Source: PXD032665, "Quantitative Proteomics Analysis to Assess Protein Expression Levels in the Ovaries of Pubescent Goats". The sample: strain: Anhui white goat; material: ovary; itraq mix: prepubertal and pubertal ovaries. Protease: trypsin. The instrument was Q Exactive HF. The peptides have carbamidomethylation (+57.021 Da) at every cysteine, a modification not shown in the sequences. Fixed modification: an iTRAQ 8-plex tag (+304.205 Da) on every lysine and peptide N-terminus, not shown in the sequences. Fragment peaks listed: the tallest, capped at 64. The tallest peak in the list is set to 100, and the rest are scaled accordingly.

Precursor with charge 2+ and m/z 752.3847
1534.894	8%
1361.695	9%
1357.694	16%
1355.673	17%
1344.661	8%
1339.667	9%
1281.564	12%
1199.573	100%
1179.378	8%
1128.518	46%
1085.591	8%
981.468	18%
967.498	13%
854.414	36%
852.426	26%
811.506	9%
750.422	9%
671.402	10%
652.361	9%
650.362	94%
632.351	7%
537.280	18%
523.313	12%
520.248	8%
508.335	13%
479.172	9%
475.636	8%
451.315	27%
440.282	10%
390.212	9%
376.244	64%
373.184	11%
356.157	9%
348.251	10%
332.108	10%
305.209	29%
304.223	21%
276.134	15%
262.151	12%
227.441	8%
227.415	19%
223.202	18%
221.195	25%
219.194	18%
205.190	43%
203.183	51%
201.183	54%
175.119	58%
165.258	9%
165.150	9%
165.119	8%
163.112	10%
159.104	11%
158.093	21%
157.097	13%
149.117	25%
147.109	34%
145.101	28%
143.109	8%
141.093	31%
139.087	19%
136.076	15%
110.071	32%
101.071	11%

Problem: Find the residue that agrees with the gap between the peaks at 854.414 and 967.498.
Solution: Measured gap 113.084 versus residue mass 113.084: a match to leucine or isoleucine (L/I).

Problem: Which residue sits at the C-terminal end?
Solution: R (arginine).

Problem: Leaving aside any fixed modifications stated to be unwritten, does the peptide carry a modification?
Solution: None to report.

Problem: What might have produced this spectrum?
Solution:
#1 AFESDLFQSR (firm, 99%)

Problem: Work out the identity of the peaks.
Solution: 175.119 -> y1 +R; 262.151 -> y2 +S; 390.212 -> y3 +Q; 537.280 -> y4 +F; 650.362 -> y5 +L; 852.426 -> y7 +SD; 981.468 -> y8 +E; 1128.518 -> y9 +F; 376.244 -> b1 +A; 523.313 -> b2 +F; 652.361 -> b3 +E; 854.414 -> b5 +SD; 967.498 -> b6 +L; 158.093 -> y1-NH3; 373.184 -> y3-NH3; 520.248 -> y4-NH3; 632.351 -> y5-H2O; 348.251 -> a1; 332.108 -> internal ESD; 101.071 -> imm Q